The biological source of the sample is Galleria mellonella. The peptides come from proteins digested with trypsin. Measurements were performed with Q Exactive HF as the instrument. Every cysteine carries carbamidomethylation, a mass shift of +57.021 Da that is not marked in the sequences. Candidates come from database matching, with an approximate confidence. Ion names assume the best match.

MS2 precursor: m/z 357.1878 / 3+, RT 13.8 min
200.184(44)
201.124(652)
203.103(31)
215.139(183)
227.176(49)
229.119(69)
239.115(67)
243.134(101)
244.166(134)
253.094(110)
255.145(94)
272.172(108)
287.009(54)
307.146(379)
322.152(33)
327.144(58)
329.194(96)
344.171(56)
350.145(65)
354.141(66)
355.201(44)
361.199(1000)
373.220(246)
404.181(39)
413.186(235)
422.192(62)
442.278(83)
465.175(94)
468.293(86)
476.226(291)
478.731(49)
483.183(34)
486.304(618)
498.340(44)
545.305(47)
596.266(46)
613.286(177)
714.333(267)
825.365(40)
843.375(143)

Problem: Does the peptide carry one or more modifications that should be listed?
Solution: No, there is none to report.

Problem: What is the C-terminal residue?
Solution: Arginine, symbol R.

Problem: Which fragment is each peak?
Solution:
361.20 y2
476.23 y3
613.29 y4
307.15 y4 2+
714.33 y5
843.38 y6
422.19 y6 2+
478.73 y7 2+
227.18 b2
344.17 y2-NH3
825.37 y6-H2O
413.19 y6-H2O 2+
215.14 internal IE-CO
239.12 internal TH
243.13 internal IE
253.09 internal HD
354.14 internal THD
483.18 internal ETHD

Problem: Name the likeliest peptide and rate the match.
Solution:
* LIETHDWR [secure, 99%]

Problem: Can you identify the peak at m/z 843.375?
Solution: m/z 843.375 corresponds to y6, i.e. the last 6 residues (ETHDWR), charge 1+.

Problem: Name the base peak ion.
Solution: Assignment for m/z 361.199: y2, i.e. the last 2 residues (WR), charge 1+.

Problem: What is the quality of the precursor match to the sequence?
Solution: Against the calculated m/z of 357.1857, the error is +5.9 ppm.